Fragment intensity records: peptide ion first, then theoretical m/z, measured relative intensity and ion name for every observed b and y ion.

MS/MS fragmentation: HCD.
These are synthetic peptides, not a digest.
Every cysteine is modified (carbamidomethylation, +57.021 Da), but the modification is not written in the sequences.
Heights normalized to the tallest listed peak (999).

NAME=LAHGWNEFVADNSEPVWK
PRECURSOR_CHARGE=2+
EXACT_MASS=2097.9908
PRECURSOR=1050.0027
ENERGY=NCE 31
|| ProductMz || Intensity || Annotation ||
|| 147.1128 || 130 || y1 ||
|| 322.1874 || 430 || b3 ||
|| 333.1921 || 879 || y2 ||
|| 379.2088 || 260 || b4 ||
|| 432.2605 || 60 || y3 ||
|| 529.3133 || 999 || y4 ||
|| 565.2881 || 160 || b5 ||
|| 658.3559 || 40 || y5 ||
|| 679.3311 || 160 || b6 ||
|| 721.3284 || 50 || b13^2 ||
|| 745.3879 || 60 || y6 ||
|| 808.3737 || 170 || b7 ||
|| 859.4308 || 200 || y7 ||
|| 955.4421 || 200 || b8 ||
|| 957.9421 || 220 || y16^2 ||
|| 974.4578 || 120 || y8 ||
|| 1045.4949 || 260 || y9 ||
|| 1054.5105 || 230 || b9 ||
|| 1125.5476 || 120 || b10 ||
|| 1144.5634 || 110 || y10 ||
|| 1240.5746 || 120 || b11 ||
|| 1291.6317 || 170 || y11 ||
|| 1354.6174 || 80 || b12 ||
|| 1420.6743 || 60 || y12 ||
|| 1534.7173 || 150 || y13 ||
|| 1570.6921 || 130 || b14 ||
|| 1720.7965 || 80 || y14 ||
|| 1777.8180 || 130 || y15 ||
END

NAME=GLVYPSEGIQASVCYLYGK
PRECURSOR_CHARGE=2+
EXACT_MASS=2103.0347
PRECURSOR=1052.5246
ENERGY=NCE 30
|| ProductMz || Intensity || Annotation ||
|| 147.1128 || 60 || y1 ||
|| 171.1128 || 320 || b2 ||
|| 204.1343 || 180 || y2 ||
|| 270.1812 || 999 || b3 ||
|| 367.1976 || 320 || y3 ||
|| 433.2445 || 40 || b4 ||
|| 480.2816 || 130 || y4 ||
|| 643.3450 || 90 || y5 ||
|| 803.3756 || 290 || y6 ||
|| 836.4060 || 509 || y15^2 ||
|| 902.4440 || 130 || y7 ||
|| 917.9376 || 260 || y16^2 ||
|| 989.4761 || 260 || y8 ||
|| 1060.5132 || 350 || y9 ||
|| 1188.5718 || 280 || y10 ||
|| 1301.6559 || 30 || y11 ||
|| 1358.6772 || 250 || y12 ||
|| 1487.7198 || 80 || y13 ||
|| 1574.7520 || 120 || y14 ||
|| 1671.8047 || 490 || y15 ||
END

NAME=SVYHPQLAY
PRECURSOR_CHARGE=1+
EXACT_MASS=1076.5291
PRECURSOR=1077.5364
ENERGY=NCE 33
|| ProductMz || Intensity || Annotation ||
|| 182.0812 || 50 || y1 ||
|| 187.1077 || 50 || b2 ||
|| 253.1183 || 60 || y2 ||
|| 350.1711 || 60 || b3 ||
|| 366.2024 || 50 || y3 ||
|| 487.2299 || 999 || b4 ||
|| 494.2609 || 50 || y4 ||
|| 584.2827 || 130 || b5 ||
|| 591.3137 || 619 || y5 ||
|| 712.3413 || 440 || b6 ||
|| 728.3726 || 150 || y6 ||
|| 825.4254 || 320 || b7 ||
|| 891.4359 || 60 || y7 ||
|| 896.4625 || 220 || b8 ||
END

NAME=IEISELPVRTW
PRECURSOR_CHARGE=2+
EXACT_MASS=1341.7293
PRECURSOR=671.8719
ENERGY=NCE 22
|| ProductMz || Intensity || Annotation ||
|| 205.0972 || 30 || y1 ||
|| 243.1339 || 509 || b2 ||
|| 306.1448 || 60 || y2 ||
|| 356.2180 || 170 || b3 ||
|| 443.2500 || 110 || b4 ||
|| 462.2459 || 80 || y3 ||
|| 519.3031 || 10 || b9^2 ||
|| 550.8086 || 170 || y9^2 ||
|| 561.3143 || 20 || y4 ||
|| 569.8270 || 30 || b10^2 ||
|| 572.2926 || 270 || b5 ||
|| 615.3299 || 20 || y10^2 ||
|| 658.3671 || 999 || y5 ||
|| 685.3767 || 270 || b6 ||
|| 771.4512 || 240 || y6 ||
|| 881.4979 || 20 || b8 ||
|| 900.4938 || 100 || y7 ||
|| 987.5258 || 280 || y8 ||
|| 1037.5990 || 40 || b9 ||
|| 1100.6099 || 220 || y9 ||
|| 1138.6466 || 20 || b10 ||
|| 1229.6525 || 20 || y10 ||
END

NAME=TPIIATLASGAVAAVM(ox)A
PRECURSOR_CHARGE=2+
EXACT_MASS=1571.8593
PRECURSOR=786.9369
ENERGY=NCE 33
|| ProductMz || Intensity || Annotation ||
|| 199.1077 || 60 || b2 ||
|| 237.0903 || 999 || y2 ||
|| 312.1918 || 210 || b3 ||
|| 336.1588 || 300 || y3 ||
|| 407.1959 || 60 || y4 ||
|| 425.2758 || 160 || b4 ||
|| 478.2330 || 50 || y5 ||
|| 496.3130 || 170 || b5 ||
|| 597.3607 || 120 || b6 ||
|| 710.4447 || 80 || b7 ||
|| 781.4818 || 130 || b8 ||
|| 868.5139 || 20 || b9 ||
|| 925.5353 || 90 || b10 ||
|| 976.5132 || 20 || y11 ||
|| 996.5724 || 440 || b11 ||
|| 1095.6409 || 70 || b12 ||
|| 1166.6780 || 40 || b13 ||
END

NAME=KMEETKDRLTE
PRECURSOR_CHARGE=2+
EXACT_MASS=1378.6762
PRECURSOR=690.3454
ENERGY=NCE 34
|| ProductMz || Intensity || Annotation ||
|| 148.0604 || 200 || y1 ||
|| 260.1427 || 200 || b2 ||
|| 389.1853 || 200 || b3 ||
|| 509.7529 || 200 || b8^2 ||
|| 518.2933 || 399 || y4 ||
|| 560.7776 || 500 || y9^2 ||
|| 566.2950 || 200 || b9^2 ||
|| 616.8188 || 500 || b10^2 ||
|| 626.2979 || 899 || y10^2 ||
|| 633.3203 || 300 || y5 ||
|| 761.4152 || 300 || y6 ||
|| 862.4629 || 699 || y7 ||
|| 991.5055 || 500 || y8 ||
|| 1120.5481 || 999 || y9 ||
|| 1251.5885 || 599 || y10 ||
END

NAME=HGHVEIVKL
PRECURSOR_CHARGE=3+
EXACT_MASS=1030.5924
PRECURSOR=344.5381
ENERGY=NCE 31
|| ProductMz || Intensity || Annotation ||
|| 132.1019 || 410 || y1 ||
|| 166.5769 || 250 || b3^2 ||
|| 195.0876 || 669 || b2 ||
|| 216.1111 || 90 || b4^2 ||
|| 260.1969 || 519 || y2 ||
|| 280.6324 || 649 || b5^2 ||
|| 332.1466 || 959 || b3 ||
|| 337.1745 || 150 || b6^2 ||
|| 359.2653 || 180 || y3 ||
|| 431.2150 || 320 || b4 ||
|| 560.2576 || 999 || b5 ||
|| 601.3920 || 40 || y5 ||
|| 673.3416 || 370 || b6 ||
|| 772.4100 || 40 || b7 ||
END

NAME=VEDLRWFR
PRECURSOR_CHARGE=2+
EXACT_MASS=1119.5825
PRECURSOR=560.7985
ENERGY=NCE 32
|| ProductMz || Intensity || Annotation ||
|| 175.1190 || 220 || y1 ||
|| 229.1183 || 80 || b2 ||
|| 322.1874 || 30 || y2 ||
|| 332.6875 || 30 || y4^2 ||
|| 344.1452 || 60 || b3 ||
|| 389.2296 || 999 || y5^2 ||
|| 446.7430 || 190 || y6^2 ||
|| 508.2667 || 90 || y3 ||
|| 511.2643 || 40 || y7^2 ||
|| 613.3304 || 50 || b5 ||
|| 946.4781 || 80 || b7 ||
END

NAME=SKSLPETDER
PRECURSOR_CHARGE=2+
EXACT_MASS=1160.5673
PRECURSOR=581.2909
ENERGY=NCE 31
|| ProductMz || Intensity || Annotation ||
|| 175.1190 || 50 || y1 ||
|| 216.1343 || 230 || b2 ||
|| 303.1663 || 100 || b3 ||
|| 304.1616 || 120 || y2 ||
|| 373.6694 || 40 || y6^2 ||
|| 416.2504 || 150 || b4 ||
|| 419.1885 || 10 || y3 ||
|| 430.2114 || 10 || y7^2 ||
|| 520.2361 || 40 || y4 ||
|| 537.7749 || 40 || y9^2 ||
|| 649.2787 || 30 || y5 ||
|| 746.3315 || 999 || y6 ||
|| 858.4203 || 30 || b8 ||
|| 859.4156 || 160 || y7 ||
|| 946.4476 || 619 || y8 ||
END

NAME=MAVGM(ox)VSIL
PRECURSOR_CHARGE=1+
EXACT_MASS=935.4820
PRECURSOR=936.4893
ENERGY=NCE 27
|| ProductMz || Intensity || Annotation ||
|| 203.0849 || 60 || b2 ||
|| 302.1533 || 50 || b3 ||
|| 359.1747 || 80 || b4 ||
|| 431.2864 || 40 || y4 ||
|| 506.2101 || 669 || b5 ||
|| 578.3218 || 40 || y5 ||
|| 605.2786 || 999 || b6 ||
|| 635.3433 || 120 || y6 ||
|| 692.3106 || 460 || b7 ||
|| 734.4117 || 190 || y7 ||
|| 805.3947 || 639 || b8 ||
END

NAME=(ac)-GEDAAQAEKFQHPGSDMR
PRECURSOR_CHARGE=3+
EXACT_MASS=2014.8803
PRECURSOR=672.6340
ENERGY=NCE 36
|| ProductMz || Intensity || Annotation ||
|| 175.1190 || 110 || y1 ||
|| 229.0819 || 230 || b2 ||
|| 306.1594 || 999 || y2 ||
|| 331.6500 || 120 || y6^2 ||
|| 344.1089 || 689 || b3 ||
|| 400.1794 || 50 || y7^2 ||
|| 415.1460 || 400 || b4 ||
|| 421.1864 || 10 || y3 ||
|| 486.1831 || 110 || b5 ||
|| 508.2184 || 30 || y4 ||
|| 537.7429 || 40 || y9^2 ||
|| 565.2399 || 130 || y5 ||
|| 601.7904 || 60 || y10^2 ||
|| 662.2927 || 879 || y6 ||
|| 666.3117 || 40 || y11^2 ||
|| 685.2787 || 40 || b7 ||
|| 701.8303 || 90 || y12^2 ||
|| 765.8596 || 30 || y13^2 ||
|| 799.3516 || 190 || y7 ||
|| 801.3781 || 100 || y14^2 ||
|| 836.8967 || 30 || y15^2 ||
|| 894.4101 || 30 || y16^2 ||
|| 927.4101 || 90 || y8 ||
|| 1074.4785 || 130 || y9 ||
|| 1089.4847 || 20 || b10 ||
|| 1202.5735 || 40 || y10 ||
|| 1217.5433 || 30 || b11 ||
|| 1331.6161 || 20 || y11 ||
|| 1354.6022 || 10 || b12 ||
|| 1402.6532 || 20 || y12 ||
END

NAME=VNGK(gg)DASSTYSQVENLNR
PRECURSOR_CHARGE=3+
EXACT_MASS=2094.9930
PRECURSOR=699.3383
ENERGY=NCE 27
|| ProductMz || Intensity || Annotation ||
|| 136.0737 || 380 || Y immonium ||
|| 175.1190 || 60 || y1 ||
|| 214.1186 || 120 || b2 ||
|| 271.1401 || 20 || b3 ||
|| 289.1619 || 140 || y2 ||
|| 372.7036 || 30 || y6^2 ||
|| 393.6907 || 10 || b7^2 ||
|| 402.2459 || 90 || y3 ||
|| 436.7329 || 30 || y7^2 ||
|| 480.2489 || 30 || y8^2 ||
|| 487.7305 || 30 || b9^2 ||
|| 513.2780 || 30 || b4 ||
|| 516.2889 || 300 || y4 ||
|| 561.7805 || 30 || y9^2 ||
|| 569.2622 || 40 || b10^2 ||
|| 612.7782 || 50 || b11^2 ||
|| 628.3049 || 100 || b5 ||
|| 645.3315 || 999 || y5 ||
|| 676.8075 || 70 || b12^2 ||
|| 699.3420 || 430 || b6 ||
|| 726.3417 || 40 || b13^2 ||
|| 744.3999 || 779 || y6 ||
|| 786.3741 || 80 || b7 ||
|| 872.4584 || 310 || y7 ||
|| 904.4265 || 20 || b16^2 ||
|| 941.9481 || 110 || y16^2 ||
|| 959.4905 || 579 || y8 ||
|| 974.4537 || 210 || b9 ||
|| 998.9696 || 30 || y17^2 ||
|| 1122.5538 || 140 || y9 ||
|| 1137.5171 || 80 || b10 ||
|| 1223.6014 || 30 || y10 ||
|| 1224.5491 || 50 || b11 ||
|| 1310.6335 || 20 || y11 ||
|| 1352.6077 || 30 || b12 ||
|| 1583.7296 || 10 || y14 ||
END